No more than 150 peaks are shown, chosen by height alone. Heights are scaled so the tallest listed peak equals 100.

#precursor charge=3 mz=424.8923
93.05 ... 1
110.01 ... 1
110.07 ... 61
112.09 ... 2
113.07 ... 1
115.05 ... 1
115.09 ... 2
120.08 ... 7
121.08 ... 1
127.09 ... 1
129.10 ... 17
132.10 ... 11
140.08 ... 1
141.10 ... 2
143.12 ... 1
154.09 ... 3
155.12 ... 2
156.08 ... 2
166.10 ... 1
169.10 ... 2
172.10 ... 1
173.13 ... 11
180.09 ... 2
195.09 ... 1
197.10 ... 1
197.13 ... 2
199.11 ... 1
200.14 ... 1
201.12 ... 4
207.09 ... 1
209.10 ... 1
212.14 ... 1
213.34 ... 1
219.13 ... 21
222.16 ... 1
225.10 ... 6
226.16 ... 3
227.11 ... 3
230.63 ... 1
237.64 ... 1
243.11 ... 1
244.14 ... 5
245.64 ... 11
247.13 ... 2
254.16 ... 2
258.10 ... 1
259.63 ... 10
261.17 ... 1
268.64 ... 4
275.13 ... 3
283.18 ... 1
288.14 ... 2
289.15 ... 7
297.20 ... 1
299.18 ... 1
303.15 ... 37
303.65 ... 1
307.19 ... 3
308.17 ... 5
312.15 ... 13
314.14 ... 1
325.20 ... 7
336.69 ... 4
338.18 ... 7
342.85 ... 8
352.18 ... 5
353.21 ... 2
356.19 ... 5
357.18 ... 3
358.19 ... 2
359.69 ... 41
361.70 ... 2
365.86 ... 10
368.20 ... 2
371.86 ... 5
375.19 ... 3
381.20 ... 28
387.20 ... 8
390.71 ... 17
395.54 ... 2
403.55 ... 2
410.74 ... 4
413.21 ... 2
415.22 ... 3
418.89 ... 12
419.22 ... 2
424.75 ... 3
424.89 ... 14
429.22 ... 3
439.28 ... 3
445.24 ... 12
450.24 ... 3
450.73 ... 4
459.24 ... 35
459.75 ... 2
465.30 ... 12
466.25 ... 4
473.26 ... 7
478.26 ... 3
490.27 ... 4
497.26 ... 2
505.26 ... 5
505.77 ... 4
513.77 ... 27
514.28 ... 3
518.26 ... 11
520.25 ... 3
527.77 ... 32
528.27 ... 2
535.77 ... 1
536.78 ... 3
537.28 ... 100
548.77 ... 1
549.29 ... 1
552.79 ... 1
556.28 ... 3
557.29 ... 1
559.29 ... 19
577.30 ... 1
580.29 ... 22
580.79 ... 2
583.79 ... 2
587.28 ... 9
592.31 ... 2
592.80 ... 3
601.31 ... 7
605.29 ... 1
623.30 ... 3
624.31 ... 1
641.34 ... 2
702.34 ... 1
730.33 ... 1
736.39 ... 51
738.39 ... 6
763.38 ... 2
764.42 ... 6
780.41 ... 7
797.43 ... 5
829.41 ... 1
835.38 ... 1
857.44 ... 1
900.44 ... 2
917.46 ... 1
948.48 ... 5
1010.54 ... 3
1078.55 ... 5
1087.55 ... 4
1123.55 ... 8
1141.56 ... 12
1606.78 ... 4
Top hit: APRPDSRHHSL
Posterior probability: 99%
Modified residues: none | Precursor mass error: +5.3 ppm | Intensity explained: 57% | Species: Homo sapiens | Observed mass: 1271.655 Da | Order not fixed by the main ion series: P4-D5
Fragment ions:
- imm(H), 110.07
- imm(R-17), 112.09
- y1, 132.10
- a2, 141.10
- b2, 169.10
- internal-HS-28, 197.10
- y2-18, 201.12
- internal-HS-18, 207.09
- y2, 219.13
- internal-HS, 225.10
- internal-SR, 244.14
- y4(2+), 247.13
- internal-PR, 254.16
- internal-HH, 275.13
- a3, 297.20
- b3-18, 307.19
- b3-17, 308.17
- b3, 325.20
- y3-18, 338.18
- y3, 356.19
- y6-18(2+), 359.69
- internal-SRH, 381.20
- b7(2+), 390.71
- parent-18(3+), 418.89
- parent-17(3+), 419.22
- parent(3+), 424.89
- b8-18(2+), 450.24
- b8-17(2+), 450.73
- b8(2+), 459.24
- b8(2+) isotope, 459.75
- internal-PRPD, 466.25
- internal-SRHH, 518.26
- b5-17, 520.25
- b9(2+), 527.77
- b9(2+) isotope, 528.27
- b5, 537.28
- y9(2+), 552.79
- y10-18(2+), 592.31
- y10-17(2+), 592.80
- y10(2+), 601.31
- b6, 624.31
- y6, 736.39
- b7-17, 763.38
- b7, 780.41
- b8-17, 900.44
- b8, 917.46
- y8, 948.48
- y9-17, 1087.55
- b10-18, 1123.55
- b10, 1141.56

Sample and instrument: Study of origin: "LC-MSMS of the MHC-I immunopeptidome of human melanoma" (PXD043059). In terms of species, the sample is from Homo sapiens. Sample details: extract: MHC class I immunoprecipitated peptides. Which protease was used? None; the peptides were measured undigested. The measurements were made on orbitrap.